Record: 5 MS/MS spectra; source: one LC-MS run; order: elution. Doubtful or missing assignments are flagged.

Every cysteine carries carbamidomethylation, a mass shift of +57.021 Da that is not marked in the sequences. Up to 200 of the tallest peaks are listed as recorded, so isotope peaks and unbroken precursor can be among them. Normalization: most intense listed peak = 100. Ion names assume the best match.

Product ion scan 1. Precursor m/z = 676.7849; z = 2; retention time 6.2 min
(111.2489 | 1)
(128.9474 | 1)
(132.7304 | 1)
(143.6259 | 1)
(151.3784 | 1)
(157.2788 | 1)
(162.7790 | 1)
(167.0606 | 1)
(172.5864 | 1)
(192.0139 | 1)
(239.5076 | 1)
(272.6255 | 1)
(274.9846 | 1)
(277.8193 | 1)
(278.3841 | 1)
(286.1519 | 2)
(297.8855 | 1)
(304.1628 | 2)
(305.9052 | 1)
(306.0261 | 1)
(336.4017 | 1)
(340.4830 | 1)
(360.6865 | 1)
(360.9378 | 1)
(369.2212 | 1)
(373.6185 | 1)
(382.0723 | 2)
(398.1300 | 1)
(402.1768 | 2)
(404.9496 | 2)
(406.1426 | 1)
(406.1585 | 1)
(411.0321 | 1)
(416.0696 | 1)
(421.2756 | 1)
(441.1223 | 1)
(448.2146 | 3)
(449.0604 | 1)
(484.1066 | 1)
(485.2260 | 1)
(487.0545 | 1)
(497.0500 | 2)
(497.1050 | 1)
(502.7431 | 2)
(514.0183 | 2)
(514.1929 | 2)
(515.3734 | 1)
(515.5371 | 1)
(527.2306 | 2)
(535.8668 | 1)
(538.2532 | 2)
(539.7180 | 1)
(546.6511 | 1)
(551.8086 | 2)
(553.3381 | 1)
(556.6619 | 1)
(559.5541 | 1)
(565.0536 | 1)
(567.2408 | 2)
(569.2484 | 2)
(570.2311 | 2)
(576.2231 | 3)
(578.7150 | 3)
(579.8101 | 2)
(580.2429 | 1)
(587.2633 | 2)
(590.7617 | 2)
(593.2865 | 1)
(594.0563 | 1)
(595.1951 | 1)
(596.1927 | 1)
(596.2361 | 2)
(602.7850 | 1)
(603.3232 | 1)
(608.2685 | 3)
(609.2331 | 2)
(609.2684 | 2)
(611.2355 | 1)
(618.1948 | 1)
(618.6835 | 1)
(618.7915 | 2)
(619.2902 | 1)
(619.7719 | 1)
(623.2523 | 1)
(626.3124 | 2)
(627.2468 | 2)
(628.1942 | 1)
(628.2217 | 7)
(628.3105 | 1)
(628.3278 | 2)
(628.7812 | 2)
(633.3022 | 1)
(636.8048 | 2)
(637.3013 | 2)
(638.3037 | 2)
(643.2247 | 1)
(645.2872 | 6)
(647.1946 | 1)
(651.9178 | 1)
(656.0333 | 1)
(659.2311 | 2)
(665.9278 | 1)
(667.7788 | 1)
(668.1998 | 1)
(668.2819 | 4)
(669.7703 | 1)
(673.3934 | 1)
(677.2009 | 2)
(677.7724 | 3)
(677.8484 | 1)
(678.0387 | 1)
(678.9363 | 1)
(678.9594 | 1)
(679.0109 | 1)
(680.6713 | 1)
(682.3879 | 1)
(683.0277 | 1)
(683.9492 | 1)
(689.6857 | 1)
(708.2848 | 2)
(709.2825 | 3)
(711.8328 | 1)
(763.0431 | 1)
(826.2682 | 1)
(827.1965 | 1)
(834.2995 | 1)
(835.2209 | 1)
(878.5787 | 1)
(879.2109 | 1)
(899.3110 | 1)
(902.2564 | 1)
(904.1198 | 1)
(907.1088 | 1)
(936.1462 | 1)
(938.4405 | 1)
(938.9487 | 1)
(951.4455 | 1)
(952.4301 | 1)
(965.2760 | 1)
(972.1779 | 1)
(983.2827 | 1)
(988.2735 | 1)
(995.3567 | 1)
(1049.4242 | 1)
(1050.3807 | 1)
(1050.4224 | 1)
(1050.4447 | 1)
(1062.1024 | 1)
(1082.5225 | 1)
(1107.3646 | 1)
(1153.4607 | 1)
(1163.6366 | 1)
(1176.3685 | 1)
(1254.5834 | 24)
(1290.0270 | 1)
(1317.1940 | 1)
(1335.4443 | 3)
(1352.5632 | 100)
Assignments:
- 304.1628: y2
- 645.2872: y5
- 1153.4607: y9
- 708.2848: b6
- 286.1519: a3
- 667.7788: precursor-H2O++
- 1352.5632: precursor
Putative peptide: AQNGRT(+79.97)PEDER
Chance of being right: 90%

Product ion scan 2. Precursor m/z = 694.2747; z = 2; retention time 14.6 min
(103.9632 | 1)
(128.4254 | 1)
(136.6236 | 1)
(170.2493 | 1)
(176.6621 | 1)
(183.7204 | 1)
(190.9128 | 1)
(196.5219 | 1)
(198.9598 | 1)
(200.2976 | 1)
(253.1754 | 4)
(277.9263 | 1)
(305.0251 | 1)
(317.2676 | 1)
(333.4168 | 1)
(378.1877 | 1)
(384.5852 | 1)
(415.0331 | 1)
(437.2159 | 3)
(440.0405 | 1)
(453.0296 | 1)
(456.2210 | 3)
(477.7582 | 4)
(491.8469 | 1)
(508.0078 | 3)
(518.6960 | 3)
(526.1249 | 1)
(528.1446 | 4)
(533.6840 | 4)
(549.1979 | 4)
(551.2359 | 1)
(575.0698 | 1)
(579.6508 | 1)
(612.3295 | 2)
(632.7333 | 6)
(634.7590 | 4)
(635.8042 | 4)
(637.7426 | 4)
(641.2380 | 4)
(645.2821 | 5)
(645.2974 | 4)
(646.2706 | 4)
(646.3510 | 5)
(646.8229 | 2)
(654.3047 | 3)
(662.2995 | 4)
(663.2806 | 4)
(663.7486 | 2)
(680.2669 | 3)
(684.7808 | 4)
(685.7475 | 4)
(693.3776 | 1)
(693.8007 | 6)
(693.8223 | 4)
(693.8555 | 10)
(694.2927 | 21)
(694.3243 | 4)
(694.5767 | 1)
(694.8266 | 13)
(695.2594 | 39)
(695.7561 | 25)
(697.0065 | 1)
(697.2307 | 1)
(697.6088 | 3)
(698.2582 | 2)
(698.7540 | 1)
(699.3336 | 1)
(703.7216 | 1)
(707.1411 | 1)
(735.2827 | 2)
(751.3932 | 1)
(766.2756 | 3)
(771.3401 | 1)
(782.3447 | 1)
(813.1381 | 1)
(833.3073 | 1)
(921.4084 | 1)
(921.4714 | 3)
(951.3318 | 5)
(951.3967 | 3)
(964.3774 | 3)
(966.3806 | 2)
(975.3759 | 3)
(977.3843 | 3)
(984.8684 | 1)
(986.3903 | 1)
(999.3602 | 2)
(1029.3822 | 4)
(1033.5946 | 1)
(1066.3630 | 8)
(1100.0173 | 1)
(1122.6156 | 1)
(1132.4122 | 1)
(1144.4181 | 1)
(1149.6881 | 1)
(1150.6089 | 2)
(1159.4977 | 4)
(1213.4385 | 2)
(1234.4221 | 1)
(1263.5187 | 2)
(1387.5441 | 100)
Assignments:
- 437.2159: y3
- 1029.3822: y7
- 1144.4181: y8
- 456.2210: b4
- 951.3318: b7
- 1066.3630: b8
- 533.6840: b8++
- 1213.4385: b9
- 645.2821: precursor-H3PO4++
- 1387.5441: precursor
Putative peptide: SRDPHY(+79.97)DDFR
Chance of being right: 90%

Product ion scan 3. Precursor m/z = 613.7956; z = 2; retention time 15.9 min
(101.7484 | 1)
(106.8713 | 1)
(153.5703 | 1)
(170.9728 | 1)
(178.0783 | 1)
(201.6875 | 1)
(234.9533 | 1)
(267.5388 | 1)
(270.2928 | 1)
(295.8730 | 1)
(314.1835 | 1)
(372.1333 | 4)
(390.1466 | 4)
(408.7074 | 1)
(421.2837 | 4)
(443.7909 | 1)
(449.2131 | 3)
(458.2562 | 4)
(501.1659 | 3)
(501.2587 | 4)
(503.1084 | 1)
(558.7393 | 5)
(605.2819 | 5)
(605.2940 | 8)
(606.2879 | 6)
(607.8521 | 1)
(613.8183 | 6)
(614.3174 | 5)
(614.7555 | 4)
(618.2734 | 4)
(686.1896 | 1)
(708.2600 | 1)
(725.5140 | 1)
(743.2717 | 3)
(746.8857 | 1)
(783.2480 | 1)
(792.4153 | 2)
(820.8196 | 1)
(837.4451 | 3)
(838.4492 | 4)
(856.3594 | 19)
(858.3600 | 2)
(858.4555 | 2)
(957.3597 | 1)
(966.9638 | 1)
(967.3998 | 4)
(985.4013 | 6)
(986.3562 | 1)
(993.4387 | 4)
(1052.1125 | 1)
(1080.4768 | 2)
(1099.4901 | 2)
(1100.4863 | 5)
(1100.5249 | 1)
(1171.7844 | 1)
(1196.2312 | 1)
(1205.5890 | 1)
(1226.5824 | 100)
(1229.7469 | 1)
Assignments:
- 390.1466: y2
- 743.2717: y5
- 856.3594: y6
- 985.4013: y7
- 837.4451: b7
- 1080.4768: b8
- 372.1333: y2-H2O
- 967.3998: y7-H2O
- 605.2819: precursor-NH3++
- 1226.5824: precursor
Putative peptide: KLELSHEY(+79.97)K
Chance of being right: 99%

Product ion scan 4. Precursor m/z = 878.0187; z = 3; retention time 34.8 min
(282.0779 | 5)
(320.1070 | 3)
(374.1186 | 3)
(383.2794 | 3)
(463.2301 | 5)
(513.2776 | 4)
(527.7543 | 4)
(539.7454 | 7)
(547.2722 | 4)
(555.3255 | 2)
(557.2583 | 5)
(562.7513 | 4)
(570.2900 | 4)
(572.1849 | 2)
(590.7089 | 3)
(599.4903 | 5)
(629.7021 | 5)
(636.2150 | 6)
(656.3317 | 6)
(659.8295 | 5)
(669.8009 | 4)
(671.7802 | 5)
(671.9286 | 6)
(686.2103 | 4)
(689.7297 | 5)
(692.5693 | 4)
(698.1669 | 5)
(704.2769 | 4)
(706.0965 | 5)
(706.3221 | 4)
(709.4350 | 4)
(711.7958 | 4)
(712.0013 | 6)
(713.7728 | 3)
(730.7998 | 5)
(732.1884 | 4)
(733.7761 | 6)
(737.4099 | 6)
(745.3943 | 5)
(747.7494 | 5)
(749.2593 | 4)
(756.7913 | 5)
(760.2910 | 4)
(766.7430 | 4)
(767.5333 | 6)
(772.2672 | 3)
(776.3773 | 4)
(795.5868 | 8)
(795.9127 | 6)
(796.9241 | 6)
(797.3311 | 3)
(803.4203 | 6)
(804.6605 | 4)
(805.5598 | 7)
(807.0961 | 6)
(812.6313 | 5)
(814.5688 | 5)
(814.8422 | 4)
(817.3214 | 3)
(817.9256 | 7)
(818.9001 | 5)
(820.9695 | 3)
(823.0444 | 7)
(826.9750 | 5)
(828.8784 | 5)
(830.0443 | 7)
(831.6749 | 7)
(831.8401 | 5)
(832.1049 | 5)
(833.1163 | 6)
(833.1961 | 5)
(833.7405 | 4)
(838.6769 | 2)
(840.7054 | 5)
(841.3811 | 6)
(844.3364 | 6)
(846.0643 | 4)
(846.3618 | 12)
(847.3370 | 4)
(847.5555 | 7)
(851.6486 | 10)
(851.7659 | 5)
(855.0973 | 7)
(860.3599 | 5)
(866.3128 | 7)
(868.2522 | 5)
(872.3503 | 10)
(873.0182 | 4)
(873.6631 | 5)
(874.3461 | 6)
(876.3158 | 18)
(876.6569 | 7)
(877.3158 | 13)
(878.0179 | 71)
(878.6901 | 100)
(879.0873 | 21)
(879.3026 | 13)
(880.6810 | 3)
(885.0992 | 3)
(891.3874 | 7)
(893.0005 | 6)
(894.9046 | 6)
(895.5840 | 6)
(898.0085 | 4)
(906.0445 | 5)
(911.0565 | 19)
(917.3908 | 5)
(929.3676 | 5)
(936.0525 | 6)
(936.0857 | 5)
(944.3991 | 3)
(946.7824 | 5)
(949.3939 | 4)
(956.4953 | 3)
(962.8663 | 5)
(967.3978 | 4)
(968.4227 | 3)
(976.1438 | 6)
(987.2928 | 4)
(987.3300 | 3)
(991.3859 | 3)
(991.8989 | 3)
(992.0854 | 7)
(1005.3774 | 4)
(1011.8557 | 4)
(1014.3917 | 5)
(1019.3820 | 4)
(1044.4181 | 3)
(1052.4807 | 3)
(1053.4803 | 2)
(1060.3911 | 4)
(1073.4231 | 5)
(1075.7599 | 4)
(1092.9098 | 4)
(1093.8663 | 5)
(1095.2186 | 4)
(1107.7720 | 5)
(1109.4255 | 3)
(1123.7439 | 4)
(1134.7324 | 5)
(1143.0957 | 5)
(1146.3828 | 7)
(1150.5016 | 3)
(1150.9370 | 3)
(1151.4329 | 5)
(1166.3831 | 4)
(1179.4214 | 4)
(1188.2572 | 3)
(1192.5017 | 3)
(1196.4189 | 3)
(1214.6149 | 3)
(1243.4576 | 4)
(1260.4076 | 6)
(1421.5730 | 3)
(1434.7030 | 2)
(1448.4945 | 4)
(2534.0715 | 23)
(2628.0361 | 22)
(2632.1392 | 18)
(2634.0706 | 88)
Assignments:
- 1005.3774: y7
- 749.2593: y11++
- 1011.8557: y16++
- 1060.3911: y17++
- 513.2776: b4
- 539.7454: b9++
- 1019.3820: b17++
- 1092.9098: b18++
- 1243.4576: b20++
- 797.3311: y13-H3PO4++
- 962.8663: y16-H3PO4++
- 872.3503: precursor-NH3+++
- 878.0179: precursor+++
Putative peptide: DIQRPDSEHGLS(+79.97)PDS(+79.97)ENFDWK
Chance of being right: 45%
Other candidates: DIQRPDS(+79.97)EHGLS(+79.97)PDSENFDWK, probability 10%

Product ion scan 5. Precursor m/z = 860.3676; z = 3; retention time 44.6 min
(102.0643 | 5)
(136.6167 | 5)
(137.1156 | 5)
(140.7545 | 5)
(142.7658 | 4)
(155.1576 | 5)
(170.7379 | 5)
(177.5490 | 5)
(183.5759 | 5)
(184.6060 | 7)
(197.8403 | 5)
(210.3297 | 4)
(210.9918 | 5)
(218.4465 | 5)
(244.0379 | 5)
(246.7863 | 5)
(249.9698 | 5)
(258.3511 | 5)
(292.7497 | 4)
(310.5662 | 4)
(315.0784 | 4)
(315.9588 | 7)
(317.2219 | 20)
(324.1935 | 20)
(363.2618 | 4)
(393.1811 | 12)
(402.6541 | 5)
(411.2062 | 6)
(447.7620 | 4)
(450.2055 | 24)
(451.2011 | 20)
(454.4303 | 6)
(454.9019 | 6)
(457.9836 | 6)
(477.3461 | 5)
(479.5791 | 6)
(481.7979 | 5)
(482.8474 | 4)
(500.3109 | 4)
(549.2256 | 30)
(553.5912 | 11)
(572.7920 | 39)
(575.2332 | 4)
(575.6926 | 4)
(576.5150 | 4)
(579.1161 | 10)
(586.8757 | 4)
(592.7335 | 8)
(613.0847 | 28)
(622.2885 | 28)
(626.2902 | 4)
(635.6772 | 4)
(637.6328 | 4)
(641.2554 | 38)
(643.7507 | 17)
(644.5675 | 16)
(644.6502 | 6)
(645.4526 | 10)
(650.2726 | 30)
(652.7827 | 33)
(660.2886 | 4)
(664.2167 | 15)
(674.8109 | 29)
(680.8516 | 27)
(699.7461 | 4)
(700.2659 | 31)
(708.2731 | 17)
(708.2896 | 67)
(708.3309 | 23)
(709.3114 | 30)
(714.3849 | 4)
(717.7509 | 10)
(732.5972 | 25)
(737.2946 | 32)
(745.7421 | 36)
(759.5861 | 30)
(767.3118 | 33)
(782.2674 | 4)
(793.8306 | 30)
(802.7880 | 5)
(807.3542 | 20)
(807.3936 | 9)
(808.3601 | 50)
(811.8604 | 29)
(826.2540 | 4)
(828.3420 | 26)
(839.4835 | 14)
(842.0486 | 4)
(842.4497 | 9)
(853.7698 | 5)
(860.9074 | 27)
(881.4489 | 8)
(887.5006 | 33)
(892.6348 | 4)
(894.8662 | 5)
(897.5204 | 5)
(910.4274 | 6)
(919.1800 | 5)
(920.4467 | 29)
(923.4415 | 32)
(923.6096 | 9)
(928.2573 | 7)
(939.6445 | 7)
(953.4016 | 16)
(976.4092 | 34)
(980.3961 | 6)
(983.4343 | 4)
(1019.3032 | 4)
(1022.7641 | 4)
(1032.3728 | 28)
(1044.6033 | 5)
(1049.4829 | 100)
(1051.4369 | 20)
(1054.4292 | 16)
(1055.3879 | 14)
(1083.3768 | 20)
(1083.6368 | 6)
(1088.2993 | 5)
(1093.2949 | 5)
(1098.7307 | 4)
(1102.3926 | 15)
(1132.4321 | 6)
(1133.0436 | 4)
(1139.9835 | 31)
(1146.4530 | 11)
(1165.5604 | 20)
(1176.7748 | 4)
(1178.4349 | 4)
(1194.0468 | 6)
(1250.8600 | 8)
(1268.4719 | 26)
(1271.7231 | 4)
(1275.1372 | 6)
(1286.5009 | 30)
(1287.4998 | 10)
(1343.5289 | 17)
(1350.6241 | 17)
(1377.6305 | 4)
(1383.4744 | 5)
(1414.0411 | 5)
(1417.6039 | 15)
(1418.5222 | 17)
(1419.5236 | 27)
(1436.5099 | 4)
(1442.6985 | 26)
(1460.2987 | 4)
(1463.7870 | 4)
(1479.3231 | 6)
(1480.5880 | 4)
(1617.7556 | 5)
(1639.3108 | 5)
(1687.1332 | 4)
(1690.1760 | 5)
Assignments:
- 393.1811: y3
- 450.2055: y4
- 708.2896: y6
- 807.3542: y7
- 920.4467: y8
- 1049.4829: y9
- 1350.6241: y12
- 976.4092: y16++
- 1286.5009: b11
- 572.7920: y10-H2O++
- 1268.4719: b11-H2O
- 1287.4998: b11 M+1
Putative peptide: SVDPTQTEY(+79.97)QGMIEIVEEGDMK
Chance of being right: 85%

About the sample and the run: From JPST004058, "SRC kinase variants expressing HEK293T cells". The sample under study is from Homo sapiens. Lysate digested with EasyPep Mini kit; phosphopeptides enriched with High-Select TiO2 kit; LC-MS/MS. Experimental condition: strain: HEK293T; material: cell lysate; extract: TiO2 phosphopeptide enrichment. The digest was prepared with trypsin.